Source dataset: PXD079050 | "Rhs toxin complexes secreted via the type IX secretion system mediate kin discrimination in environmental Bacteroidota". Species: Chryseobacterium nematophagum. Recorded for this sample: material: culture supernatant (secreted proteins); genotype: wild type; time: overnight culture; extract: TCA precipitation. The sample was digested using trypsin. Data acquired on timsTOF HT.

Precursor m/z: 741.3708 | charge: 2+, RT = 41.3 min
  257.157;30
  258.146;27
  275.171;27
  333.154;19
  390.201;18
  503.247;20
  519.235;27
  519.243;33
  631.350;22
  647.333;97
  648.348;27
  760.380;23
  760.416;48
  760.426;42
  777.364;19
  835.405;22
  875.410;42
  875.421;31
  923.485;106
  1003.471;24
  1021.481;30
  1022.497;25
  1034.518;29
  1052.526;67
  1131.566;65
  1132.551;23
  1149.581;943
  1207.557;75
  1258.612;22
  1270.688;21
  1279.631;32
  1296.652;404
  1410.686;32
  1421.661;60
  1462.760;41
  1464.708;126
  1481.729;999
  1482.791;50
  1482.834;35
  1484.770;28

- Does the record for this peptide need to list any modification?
  No, none.

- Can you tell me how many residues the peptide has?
  12 residues in total.

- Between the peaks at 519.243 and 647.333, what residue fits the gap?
  Spacing 128.090 -> lysine (K), residue mass 128.095.

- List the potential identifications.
  ANFPEYLKEDQK
Confidence: almost certain

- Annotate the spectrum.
  y2-NH3 258.15 | y2 275.17 | b3 333.15 | y3 390.20 | int. PEYL 503.25 | y4 519.24 | y5 647.33 | y6 760.42 | b7 835.41 | y7 923.49 | y8-H2O 1034.52 | y8 1052.53 | y9-H2O 1131.57 | y9-NH3 1132.55 | y9 1149.58 | b10 1207.56 | y10-NH3 1279.63 | y10 1296.65 | y11 1410.69 | p 1481.73

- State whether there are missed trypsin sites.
  1: after K8.